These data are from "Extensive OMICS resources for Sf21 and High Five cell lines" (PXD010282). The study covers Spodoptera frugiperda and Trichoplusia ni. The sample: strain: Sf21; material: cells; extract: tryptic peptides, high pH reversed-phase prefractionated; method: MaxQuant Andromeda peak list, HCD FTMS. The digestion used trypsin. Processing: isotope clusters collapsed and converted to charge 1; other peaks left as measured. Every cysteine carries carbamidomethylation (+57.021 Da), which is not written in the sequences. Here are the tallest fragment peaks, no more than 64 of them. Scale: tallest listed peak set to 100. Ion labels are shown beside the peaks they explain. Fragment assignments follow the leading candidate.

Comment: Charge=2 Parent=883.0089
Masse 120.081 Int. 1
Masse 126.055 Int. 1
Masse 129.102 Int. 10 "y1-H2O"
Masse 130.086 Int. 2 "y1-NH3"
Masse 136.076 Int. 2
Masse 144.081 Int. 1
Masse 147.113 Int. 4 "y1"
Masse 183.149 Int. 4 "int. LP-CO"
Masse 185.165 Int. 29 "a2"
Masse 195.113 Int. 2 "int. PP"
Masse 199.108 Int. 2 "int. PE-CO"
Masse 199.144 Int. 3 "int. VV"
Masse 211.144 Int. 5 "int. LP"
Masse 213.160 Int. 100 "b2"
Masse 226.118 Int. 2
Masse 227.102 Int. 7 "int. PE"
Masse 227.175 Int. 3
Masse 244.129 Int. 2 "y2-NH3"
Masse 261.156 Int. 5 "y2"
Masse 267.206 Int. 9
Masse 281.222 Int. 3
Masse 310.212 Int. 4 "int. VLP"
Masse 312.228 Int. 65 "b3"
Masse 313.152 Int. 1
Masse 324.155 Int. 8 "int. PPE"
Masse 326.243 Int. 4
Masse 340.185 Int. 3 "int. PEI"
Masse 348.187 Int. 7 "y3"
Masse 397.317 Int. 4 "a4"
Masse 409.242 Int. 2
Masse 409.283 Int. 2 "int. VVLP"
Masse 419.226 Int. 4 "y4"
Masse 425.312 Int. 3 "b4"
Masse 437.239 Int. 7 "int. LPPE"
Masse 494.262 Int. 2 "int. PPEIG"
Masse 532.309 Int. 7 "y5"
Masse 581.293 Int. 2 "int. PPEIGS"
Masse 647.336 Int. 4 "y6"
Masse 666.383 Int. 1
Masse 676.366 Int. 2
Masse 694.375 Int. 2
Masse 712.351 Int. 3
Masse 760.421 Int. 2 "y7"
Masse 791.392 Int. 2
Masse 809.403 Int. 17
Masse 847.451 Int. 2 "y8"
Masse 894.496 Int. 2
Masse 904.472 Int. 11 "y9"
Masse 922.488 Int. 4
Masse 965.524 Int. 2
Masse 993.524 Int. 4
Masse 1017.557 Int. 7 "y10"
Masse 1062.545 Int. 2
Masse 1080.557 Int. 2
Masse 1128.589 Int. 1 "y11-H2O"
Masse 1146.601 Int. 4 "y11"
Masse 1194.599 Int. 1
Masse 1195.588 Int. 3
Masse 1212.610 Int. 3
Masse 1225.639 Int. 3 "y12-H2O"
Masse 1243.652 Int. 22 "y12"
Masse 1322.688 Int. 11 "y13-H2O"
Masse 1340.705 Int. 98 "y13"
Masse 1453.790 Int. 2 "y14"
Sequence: LVVLPPEIGSLDLASNK (99%)
Modifications: none; Chemical formula: C80H137N19O25